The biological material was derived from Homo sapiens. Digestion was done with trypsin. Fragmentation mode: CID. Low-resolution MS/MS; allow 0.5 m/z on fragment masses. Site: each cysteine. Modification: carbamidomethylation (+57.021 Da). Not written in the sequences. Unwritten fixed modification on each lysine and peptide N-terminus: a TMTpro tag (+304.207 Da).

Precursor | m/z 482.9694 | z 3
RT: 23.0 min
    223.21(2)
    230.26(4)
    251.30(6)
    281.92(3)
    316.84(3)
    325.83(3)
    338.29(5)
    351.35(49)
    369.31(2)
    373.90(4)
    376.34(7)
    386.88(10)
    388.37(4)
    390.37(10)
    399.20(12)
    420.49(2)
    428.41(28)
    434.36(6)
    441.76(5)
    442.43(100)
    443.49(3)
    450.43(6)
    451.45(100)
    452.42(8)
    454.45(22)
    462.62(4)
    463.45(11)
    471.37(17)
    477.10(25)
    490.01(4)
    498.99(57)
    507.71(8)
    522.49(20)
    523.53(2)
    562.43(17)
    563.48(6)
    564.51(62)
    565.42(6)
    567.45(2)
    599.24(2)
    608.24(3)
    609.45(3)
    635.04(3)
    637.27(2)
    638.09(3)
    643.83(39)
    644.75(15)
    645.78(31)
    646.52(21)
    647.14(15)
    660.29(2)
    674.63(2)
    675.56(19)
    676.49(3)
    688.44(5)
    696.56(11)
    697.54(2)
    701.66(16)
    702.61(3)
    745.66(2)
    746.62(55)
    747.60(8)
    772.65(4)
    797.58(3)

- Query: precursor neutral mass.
  That works out to 1445.886 Da: (m/z − 1.00728) × 3.

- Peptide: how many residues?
  The peptide is 7 residues long.

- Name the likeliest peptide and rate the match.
  EQIAHLK (firm, 99%)

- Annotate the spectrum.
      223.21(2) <unknown>
    230.26(4) <unknown>
    251.30(6) <unknown>
    281.92(3) <unknown>
    316.84(3) <unknown>
    325.83(3) <unknown>
    338.29(5) <unknown>
    351.35(49) <y3++>
    369.31(2) <unknown>
    373.90(4) <unknown>
    376.34(7) <unknown>
    386.88(10) <y4++>
    388.37(4) <unknown>
    390.37(10) <unknown>
    399.20(12) <unknown>
    420.49(2) <unknown>
    428.41(28) <unknown>
    434.36(6) <b1>
    441.76(5) <unknown>
    442.43(100) <b5++>
    443.49(3) <unknown>
    450.43(6) <unknown>
    451.45(100) <y1>
    452.42(8) <y1 isotope>
    454.45(22) <unknown>
    462.62(4) <unknown>
    463.45(11) <unknown>
    471.37(17) <unknown>
    477.10(25) <precursor-H2O+++>
    490.01(4) <unknown>
    498.99(57) <b6++>
    507.71(8) <unknown>
    522.49(20) <unknown>
    523.53(2) <unknown>
    562.43(17) <b2>
    563.48(6) <b2 isotope>
    564.51(62) <y2>
    565.42(6) <y2 isotope>
    567.45(2) <unknown>
    599.24(2) <unknown>
    608.24(3) <unknown>
    609.45(3) <unknown>
    635.04(3) <unknown>
    637.27(2) <unknown>
    638.09(3) <unknown>
    643.83(39) <unknown>
    644.75(15) <unknown>
    645.78(31) <unknown>
    646.52(21) <unknown>
    647.14(15) <unknown>
    660.29(2) <unknown>
    674.63(2) <unknown>
    675.56(19) <b3>
    676.49(3) <b3 isotope>
    688.44(5) <unknown>
    696.56(11) <unknown>
    697.54(2) <unknown>
    701.66(16) <y3>
    702.61(3) <y3 isotope>
    745.66(2) <unknown>
    746.62(55) <b4>
    747.60(8) <b4 isotope>
    772.65(4) <y4>
    797.58(3) <unknown>

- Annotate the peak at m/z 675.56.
  You are looking at b3 at m/z 675.56, which corresponds to the first 3 residues (EQI), charge 1+.